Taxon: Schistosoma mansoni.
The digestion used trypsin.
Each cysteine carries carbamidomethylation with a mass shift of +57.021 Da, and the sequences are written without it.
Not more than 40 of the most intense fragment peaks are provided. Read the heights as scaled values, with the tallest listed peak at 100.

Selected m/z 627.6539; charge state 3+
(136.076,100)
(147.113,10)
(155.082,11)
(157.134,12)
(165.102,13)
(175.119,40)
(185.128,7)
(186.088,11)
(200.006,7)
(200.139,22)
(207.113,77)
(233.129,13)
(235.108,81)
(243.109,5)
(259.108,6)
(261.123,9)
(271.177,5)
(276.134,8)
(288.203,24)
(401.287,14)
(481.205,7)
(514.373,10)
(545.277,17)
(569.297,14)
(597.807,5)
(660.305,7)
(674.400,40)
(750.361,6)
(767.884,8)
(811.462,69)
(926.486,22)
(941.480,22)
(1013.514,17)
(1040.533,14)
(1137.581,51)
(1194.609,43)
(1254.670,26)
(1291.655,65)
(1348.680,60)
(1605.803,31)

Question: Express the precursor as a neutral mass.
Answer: It comes to 1879.940 Da, via (m/z − 1.00728) × 3.

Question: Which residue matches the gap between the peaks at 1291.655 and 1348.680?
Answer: The gap equals 57.025 and corresponds to glycine (G), which has a residue mass of 57.021.

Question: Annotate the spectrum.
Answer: 175.119 = y1 | 288.203 = y2 | 401.287 = y3 | 514.373 = y4 | 674.400 = y5 | 811.462 = y6 | 926.486 = y7 | 1040.533 = y8 | 1137.581 = y9 | 569.297 = y9^2 | 1194.609 = y10 | 597.807 = y10^2 | 1291.655 = y11 | 1348.680 = y12 | 235.108 = b2 | 271.177 = y2-NH3 | 207.113 = a2 | 155.082 = int. GP | 157.134 = int. AI-CO | 185.128 = int. AI | 186.088 = int. GQ | 243.109 = int. GQG | 481.205 = int. PGPND | 136.076 = imm Y

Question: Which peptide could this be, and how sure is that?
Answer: YAIGQGPGPNDHCLIIR (confident, 99%)

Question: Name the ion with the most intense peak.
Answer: m/z 136.076 is due to imm Y, that is, the immonium ion of tyrosine.